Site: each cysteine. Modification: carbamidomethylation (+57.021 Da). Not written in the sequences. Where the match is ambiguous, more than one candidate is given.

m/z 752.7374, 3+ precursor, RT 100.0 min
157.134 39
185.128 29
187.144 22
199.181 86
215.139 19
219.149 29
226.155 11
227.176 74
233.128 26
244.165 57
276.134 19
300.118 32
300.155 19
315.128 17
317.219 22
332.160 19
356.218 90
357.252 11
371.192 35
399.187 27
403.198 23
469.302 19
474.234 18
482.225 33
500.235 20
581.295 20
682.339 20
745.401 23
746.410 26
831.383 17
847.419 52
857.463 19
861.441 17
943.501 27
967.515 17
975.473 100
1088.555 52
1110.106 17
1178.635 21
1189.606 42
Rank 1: LLEIPSDVTVTLNDNN[+0.9840]TVAVK
Probability: 45%
Lower-ranked matches: LLEIPSDVTVTLNDN[+0.9840]NTVAVK [45%]; something unlisted [10%]
The doubt is over which residue is modified.
From protein: Large ribosomal subunit protein uL6 (rplF, P46898); Residues: 8-28; Species: Bacillus subtilis; Observed mass: 2255.190 Da
Marked peaks (first sequence):
m/z 975.473: y9
m/z 356.218: b3
m/z 199.181: a2
m/z 227.176: b2
m/z 1088.555: y10
m/z 1189.606: y11
m/z 300.118: int PSD
m/z 399.187: int PSDV
m/z 746.410: y7
m/z 187.144: int TL-CO
m/z 317.219: y3
m/z 500.235: int PSDVT
m/z 215.139: int TL
m/z 469.302: b4
m/z 861.441: y8

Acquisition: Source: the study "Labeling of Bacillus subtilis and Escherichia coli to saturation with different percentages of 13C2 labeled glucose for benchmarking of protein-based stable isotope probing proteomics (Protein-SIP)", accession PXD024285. The study covers Escherichia coli and Bacillus subtilis subsp. subtilis 6051-HGW. Experimental condition: strain: ATCC 6051; material: cells; medium: Bacillus minimal medium with glucose; treatment: glucose-2-13C labeling; dose: 0% 13C2 glucose (natural abundance). Peptides were generated by digestion with trypsin. Instrument used: Q Exactive Plus. Fragmentation used: HCD.